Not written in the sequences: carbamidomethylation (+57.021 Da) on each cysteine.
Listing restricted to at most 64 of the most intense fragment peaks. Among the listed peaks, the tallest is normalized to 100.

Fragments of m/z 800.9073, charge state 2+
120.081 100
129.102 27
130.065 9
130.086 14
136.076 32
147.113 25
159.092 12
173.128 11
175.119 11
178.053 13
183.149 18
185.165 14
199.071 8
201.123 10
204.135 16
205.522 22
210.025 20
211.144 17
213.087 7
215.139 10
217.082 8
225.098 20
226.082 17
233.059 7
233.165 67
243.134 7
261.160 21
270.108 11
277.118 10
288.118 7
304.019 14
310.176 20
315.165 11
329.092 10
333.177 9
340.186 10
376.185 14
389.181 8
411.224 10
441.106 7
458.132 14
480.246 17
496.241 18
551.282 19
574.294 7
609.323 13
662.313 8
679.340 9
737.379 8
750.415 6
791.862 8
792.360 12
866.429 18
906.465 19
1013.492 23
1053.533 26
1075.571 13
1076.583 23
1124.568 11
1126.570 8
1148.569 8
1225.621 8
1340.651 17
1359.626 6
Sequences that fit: {"FLDTAFNLQAFEGK": "almost certain, 99%"}
Modifications: none | Theoretical neutral mass: 1599.7933 Da | Explained intensity: 49% | Bonds covered: 11 of 13 | Protein match: 2-oxoglutarate dehydrogenase-like, mitochondrial (OGDHL, Q9ULD0) | Residues: 995-1008 | Species: Homo sapiens | Measured neutral mass: 1599.800 Da
Ion assignments: immonium F = 120.08; y1-H2O = 129.10; y1-NH3 = 130.09; y1 = 147.11; int DT-H2O = 199.07; y2 = 204.14; int DT = 217.08; a2 = 233.17; b2 = 261.16; int DTA-H2O = 270.11; int FE = 277.12; int DTA = 288.12; y3-H2O = 315.17; y3 = 333.18; b3 = 376.19; y4 = 480.25; y5 = 551.28; y6-NH3 = 662.31; y6 = 679.34; b7-NH3 = 792.36; y8 = 906.47; y9 = 1053.53; y10 = 1124.57; y11 = 1225.62; y12 = 1340.65

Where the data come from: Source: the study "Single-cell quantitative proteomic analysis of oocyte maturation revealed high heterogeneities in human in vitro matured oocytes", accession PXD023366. Sample origin: Homo sapiens. Conditions of this sample: material: oocyte (single cell); time: germinal vesicle stage; treatment: none (immature). The protease used was trypsin. Mass spectrometer Q Exactive HF, fragmentation HCD.